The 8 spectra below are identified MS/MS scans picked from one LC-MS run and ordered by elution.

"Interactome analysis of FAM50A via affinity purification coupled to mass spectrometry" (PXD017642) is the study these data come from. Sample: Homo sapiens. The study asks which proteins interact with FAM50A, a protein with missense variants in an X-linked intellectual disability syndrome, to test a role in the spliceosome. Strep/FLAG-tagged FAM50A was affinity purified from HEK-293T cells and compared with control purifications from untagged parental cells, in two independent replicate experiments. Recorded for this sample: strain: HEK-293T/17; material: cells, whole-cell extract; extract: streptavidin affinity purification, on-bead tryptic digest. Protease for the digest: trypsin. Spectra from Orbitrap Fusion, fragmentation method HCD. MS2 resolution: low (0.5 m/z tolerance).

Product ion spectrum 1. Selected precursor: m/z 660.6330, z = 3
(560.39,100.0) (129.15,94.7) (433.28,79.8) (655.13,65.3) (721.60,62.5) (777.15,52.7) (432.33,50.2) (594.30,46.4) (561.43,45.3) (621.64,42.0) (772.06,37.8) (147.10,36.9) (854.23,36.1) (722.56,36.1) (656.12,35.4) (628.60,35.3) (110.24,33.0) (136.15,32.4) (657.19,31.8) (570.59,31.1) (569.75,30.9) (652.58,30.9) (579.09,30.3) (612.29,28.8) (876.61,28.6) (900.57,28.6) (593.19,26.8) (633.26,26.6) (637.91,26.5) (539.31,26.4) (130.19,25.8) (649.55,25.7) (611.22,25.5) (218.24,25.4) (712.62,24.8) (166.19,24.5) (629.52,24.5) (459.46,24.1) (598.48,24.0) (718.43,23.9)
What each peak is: imm H (110.24) | y1-H2O (129.15) | imm Y (136.15) | y1 (147.10) | b9^2 (459.46) | b5 (539.31) | y5-H2O (594.30) | y5 (612.29) | y13^2 (721.60) | b15^2 (772.06) | y15^2 (854.23) | y8 (900.57)
Call: SSVHQPGSHYCQGCAYKK
Match probability: 0.90
Species: Homo sapiens

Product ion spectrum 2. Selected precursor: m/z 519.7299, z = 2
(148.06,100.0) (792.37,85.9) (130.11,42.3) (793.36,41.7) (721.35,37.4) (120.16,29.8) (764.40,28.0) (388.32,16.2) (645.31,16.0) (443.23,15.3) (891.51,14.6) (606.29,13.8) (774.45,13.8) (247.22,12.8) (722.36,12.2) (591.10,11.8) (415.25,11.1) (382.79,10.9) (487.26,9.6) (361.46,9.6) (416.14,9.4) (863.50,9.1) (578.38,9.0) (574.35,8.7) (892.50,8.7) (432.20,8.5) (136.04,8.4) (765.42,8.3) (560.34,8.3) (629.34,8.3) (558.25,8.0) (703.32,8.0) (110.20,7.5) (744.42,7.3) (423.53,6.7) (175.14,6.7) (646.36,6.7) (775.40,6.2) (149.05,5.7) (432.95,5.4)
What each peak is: a1 (120.16) | y1-NH3 (130.11) | b2 (247.22) | y6^2 (361.46) | b4-H2O (415.25) | y5 (606.29) | y6-H2O (703.32) | y6 (721.35) | y6 iso1 (722.36) | y7-H2O (774.45) | y7 (792.37) | y7 iso1 (793.36) | y8 (891.51)
Call: M[+15.9949]VADECLNK
Match probability: 0.90
Species: Homo sapiens

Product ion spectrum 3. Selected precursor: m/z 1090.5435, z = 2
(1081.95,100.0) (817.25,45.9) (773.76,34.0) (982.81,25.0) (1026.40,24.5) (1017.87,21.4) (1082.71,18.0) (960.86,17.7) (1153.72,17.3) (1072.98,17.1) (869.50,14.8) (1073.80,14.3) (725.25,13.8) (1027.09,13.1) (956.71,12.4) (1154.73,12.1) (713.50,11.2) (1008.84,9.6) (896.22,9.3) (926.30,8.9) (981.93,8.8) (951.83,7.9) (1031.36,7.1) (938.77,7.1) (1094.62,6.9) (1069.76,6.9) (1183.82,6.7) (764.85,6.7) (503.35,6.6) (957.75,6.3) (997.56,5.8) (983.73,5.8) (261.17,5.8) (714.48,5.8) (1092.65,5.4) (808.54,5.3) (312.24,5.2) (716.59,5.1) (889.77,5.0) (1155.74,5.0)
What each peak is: y2 (261.17) | b3-H2O (312.24) | y4 (503.35) | y6 (713.50) | y12^2 (725.25) | y13^2 (773.76) | y14^2 (817.25) | b8 or y7 (869.50) | b16^2 (896.22) | y16^2 (926.30) | y8-H2O (938.77) | y8 (956.71) | y8 iso1 (957.75) | b17^2 (960.86) | y17^2 (982.81) | b9 (997.56) | y18^2 (1026.40) | y9 (1069.76) | precursor-H2O^2 (1081.95) | b10-NH3 (1094.62) | y10 (1183.82)
Call: ESLCDSPHQNLSRPLLENK
Match probability: 0.90
Species: Homo sapiens

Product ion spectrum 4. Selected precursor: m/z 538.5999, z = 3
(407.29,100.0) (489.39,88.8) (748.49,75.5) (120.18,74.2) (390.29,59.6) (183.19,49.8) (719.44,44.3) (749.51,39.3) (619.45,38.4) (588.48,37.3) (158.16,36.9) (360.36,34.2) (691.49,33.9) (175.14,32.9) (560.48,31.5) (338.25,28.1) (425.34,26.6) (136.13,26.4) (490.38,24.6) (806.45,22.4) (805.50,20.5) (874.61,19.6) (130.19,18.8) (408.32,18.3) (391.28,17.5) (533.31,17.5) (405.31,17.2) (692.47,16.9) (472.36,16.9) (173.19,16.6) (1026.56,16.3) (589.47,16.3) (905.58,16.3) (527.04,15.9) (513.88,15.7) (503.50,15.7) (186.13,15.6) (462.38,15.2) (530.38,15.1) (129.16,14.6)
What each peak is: imm F (120.18) | y1 (175.14) | b7^2 (360.36) | y3 (390.29) | y3 iso1 (391.28) | b4 (405.31) | b9^2 (462.38) | y4-NH3 (472.36) | y4 (489.39) | y4 iso1 (490.38) | b10^2 (513.88) | b5 (533.31) | y5 (588.48) | y5 iso1 (589.47) | y6 (691.49) | y6 iso1 (692.47) | b7 (719.44) | y7 (748.49) | y7 iso1 (749.51) | b10 (1026.56)
Call: PGHLQEGFGCVVTNR
Match probability: 0.90
Species: Homo sapiens

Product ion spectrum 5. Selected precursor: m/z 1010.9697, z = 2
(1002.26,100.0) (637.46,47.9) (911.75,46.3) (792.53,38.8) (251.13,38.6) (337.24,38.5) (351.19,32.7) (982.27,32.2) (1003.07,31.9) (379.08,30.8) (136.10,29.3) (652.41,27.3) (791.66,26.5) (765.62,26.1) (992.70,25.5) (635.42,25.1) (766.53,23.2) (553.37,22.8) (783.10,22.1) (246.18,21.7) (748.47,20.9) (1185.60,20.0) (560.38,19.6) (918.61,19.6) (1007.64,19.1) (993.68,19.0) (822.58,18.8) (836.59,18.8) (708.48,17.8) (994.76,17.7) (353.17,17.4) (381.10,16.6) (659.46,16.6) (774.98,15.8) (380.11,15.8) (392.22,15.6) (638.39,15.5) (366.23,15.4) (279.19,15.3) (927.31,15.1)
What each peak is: imm Y (136.10) | y2 (246.18) | b3 (337.24) | y3-NH3 (392.22) | b5 (553.37) | b6-NH3 (635.42) | y5 (637.46) | y5 iso1 (638.39) | b6 (652.41) | b7-NH3 or y6-H2O (748.47) | b7 (765.62) | y6 (766.53) | b8 (836.59) | y16^2 (911.75) | precursor-H2O^2 (1002.26) | y10 (1185.60)
Call: QAHLCVLASNCDEPMYVK
Match probability: 0.90
Species: Homo sapiens

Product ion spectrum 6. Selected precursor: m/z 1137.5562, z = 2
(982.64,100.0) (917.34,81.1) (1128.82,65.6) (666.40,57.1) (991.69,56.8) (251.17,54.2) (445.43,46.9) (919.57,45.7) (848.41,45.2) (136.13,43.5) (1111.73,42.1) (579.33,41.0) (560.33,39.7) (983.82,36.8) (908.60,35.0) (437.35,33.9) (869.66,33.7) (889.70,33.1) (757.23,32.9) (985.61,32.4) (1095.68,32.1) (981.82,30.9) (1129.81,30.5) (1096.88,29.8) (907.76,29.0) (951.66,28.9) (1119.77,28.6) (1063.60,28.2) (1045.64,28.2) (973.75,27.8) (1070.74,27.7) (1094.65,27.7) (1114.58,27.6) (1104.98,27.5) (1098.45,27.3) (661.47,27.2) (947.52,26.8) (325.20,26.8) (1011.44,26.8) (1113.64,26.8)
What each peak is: b4-H2O (325.20) | y4 (445.43) | y5 (560.33) | b6 (579.33) | b7 (666.40) | y8 (848.41) | y9 (919.57) | b10 (1011.44) | y20^2 (1045.64) | b11 (1114.58) | precursor-H2O^2 (1128.82)
Call: ALSAVHSPTFCQLACGQDGQLK
Match probability: 0.90
Species: Homo sapiens

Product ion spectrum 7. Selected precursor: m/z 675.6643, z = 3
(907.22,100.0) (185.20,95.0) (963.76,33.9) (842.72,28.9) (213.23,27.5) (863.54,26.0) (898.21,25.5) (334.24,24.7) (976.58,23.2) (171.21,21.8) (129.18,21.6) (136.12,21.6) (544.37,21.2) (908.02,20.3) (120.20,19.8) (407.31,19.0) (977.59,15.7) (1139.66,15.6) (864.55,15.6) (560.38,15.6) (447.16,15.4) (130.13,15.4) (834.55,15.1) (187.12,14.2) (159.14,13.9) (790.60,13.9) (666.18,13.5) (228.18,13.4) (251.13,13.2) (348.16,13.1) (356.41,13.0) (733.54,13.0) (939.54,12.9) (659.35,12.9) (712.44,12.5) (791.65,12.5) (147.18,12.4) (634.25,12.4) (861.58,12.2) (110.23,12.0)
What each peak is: imm H (110.23) | imm F (120.20) | y1-H2O (129.18) | imm Y (136.12) | y1 (147.18) | a2 (185.20) | b2 (213.23) | y3 (407.31) | y4 (544.37) | b5 (560.38) | b6 (659.35) | y12^2 (733.54) | y6 (790.60) | y14^2 (842.72) | y7 (861.58) | y15-H2O^2 (898.21) | y15^2 (907.22) | y16^2 (963.76) | y9 (1139.66)
Call: VIECDVVKDYAFVHMEK
Match probability: 0.90
Species: Homo sapiens

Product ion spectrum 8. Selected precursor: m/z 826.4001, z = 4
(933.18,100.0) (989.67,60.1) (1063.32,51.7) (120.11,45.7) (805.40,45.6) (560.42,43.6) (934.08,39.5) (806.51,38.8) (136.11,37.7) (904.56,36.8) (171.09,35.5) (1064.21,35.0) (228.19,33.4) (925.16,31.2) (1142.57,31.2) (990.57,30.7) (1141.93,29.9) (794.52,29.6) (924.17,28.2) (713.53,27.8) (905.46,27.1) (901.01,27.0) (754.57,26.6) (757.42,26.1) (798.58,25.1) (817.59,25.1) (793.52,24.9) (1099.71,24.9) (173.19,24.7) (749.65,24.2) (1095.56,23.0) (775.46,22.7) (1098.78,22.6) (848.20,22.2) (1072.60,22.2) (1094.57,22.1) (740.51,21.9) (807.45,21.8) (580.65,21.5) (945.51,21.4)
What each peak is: imm F (120.11) | b2 (171.09) | y5 (560.42) | y13^2 (754.57) | b8-H2O (775.46) | b8 (793.52) | b16^2 (805.40) | y16^2 (904.56) | y17-H2O^2 (924.17) | y17^2 (933.18) | y18^2 (989.67) | y19^2 (1063.32) | y20^2 (1098.78) | b22-H2O^2 (1099.71) | y21^2 (1141.93)
Call: VATDASFTVQSAFLGNSVLGHLENM(+15.99)HPDNSK
Match probability: 0.90
Modifications: oxidation on M25 | Monoisotopic mass: 3301.5674 Da | Cleavages seen: 11 of 30 | Species: Homo sapiens | Stretches of unproven order: V1-A2, T3-T8, V9-Q10, S17-V18, L19-H26, P27-K31